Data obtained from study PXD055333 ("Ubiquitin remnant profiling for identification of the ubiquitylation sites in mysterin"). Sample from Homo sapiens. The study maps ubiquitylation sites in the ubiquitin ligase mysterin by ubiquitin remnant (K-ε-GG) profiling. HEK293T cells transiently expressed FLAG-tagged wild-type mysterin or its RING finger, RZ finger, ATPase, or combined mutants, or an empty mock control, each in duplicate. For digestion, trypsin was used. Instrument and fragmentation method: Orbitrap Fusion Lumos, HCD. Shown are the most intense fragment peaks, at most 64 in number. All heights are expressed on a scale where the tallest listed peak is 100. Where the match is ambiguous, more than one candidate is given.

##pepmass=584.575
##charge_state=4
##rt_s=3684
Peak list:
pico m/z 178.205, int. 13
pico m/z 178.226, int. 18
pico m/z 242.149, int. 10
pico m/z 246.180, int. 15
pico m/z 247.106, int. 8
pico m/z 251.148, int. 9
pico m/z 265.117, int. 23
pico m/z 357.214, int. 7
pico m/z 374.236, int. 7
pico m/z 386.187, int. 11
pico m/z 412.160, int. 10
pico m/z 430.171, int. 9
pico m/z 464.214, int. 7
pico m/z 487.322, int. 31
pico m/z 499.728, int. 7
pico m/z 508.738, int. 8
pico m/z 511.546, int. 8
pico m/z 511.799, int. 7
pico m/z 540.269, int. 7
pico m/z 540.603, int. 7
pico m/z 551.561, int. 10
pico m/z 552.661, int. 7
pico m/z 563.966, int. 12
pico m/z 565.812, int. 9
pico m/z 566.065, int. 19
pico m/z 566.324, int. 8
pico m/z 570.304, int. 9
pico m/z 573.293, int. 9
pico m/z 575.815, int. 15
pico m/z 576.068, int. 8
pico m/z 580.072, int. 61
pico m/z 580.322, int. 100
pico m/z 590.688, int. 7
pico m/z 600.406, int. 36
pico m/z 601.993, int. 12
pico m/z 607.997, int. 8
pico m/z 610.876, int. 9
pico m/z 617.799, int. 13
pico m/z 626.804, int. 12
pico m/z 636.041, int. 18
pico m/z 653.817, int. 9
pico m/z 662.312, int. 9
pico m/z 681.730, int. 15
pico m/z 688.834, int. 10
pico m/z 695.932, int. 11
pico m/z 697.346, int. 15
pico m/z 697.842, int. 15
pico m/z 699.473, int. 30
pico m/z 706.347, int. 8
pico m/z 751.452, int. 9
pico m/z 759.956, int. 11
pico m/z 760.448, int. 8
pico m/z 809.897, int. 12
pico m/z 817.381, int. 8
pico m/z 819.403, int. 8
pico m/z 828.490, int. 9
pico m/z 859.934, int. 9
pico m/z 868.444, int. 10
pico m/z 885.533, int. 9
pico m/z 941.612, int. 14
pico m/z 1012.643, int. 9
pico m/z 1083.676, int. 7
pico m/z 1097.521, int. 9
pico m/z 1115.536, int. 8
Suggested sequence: EYHHLHQAVHAAK[+114.0429]VILQVK
Match probability: 99%
Close rivals: nothing close
PTMs: a diglycine remnant of ubiquitin on K13
Theoretical neutral mass: 2334.2709 Da
Share of listed intensity explained: 72%
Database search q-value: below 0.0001
From protein: E3 ubiquitin-protein ligase RNF213 (RNF213, Q63HN8)
Location: 1345-1363
Observed mass: 2334.271 Da
Order not shown by the fragments: E1-Y2, H4-L5, V18-K19
Ions assigned: 246.180: y2+, 374.236: y3+, 487.322: y4+, 600.406: y5+, 699.473: y6+, 941.612: y7+, 1012.643: y8+, 1083.676: y9+, 610.876: y10++, 695.932: y12++, 759.956: y13++, 828.490: y14++, 552.661: y14+++, 636.041: y16+++, 681.730: y17+++, 511.546: y17++++, 430.171: b3+, 817.381: b6+, 508.738: b8++, 1115.536: b9+, 626.804: b10++, 662.312: b11++, 697.842: b12++, 868.444: b14++, 357.214: y3-NH3+, 751.452: y13-NH3++, 412.160: b3-H2O+, 464.214: b7-H2O++, 499.728: b8-H2O++, 1097.521: b9-H2O+, 617.799: b10-H2O++, 653.817: b11-NH3++, 688.834: b12-H2O++, 809.897: b13-H2O++, 859.934: b14-NH3++, 265.117: a2+, 580.072: prec-H2O++++, 580.322: prec-NH3++++, 242.149: int LQ, 251.148: int HL, 511.799: y17++++ isotope